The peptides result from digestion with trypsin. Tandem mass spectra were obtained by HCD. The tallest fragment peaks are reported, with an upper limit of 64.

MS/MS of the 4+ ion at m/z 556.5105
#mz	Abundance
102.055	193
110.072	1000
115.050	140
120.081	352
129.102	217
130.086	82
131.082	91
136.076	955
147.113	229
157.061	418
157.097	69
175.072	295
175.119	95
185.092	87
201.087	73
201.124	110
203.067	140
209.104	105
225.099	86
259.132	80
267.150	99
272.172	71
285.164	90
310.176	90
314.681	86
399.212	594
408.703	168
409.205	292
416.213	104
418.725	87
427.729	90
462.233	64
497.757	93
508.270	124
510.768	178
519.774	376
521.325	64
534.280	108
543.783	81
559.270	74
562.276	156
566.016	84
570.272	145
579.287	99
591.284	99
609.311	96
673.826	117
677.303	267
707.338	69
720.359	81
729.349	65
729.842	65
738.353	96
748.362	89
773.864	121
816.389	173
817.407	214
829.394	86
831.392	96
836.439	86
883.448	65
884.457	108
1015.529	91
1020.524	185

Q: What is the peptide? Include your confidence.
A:
  RGANYDAEEMAHDDKPLYK: 99%

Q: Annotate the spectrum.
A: 102.055: immonium E, 110.072: immonium H, 129.102: y1-H2O+, 130.086: y1-NH3+, 136.076: immonium Y, 147.113: y1+, 201.087: int(AE), 209.104: int(AH), 285.164: b3+, 310.176: y2+, 399.212: b4+, 508.270: y8++, 534.280: a5+, 543.783: y9++, 562.276: b5+, 609.311: y10++, 673.826: y11++, 677.303: b6+, 729.349: y12-H2O++, 729.842: y12-NH3++, 738.353: y12++, 773.864: y13++, 831.392: y14++, 1015.529: y8+

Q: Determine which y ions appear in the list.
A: y1, y2, y8, y9, y10, y11, y12, y13 and y14.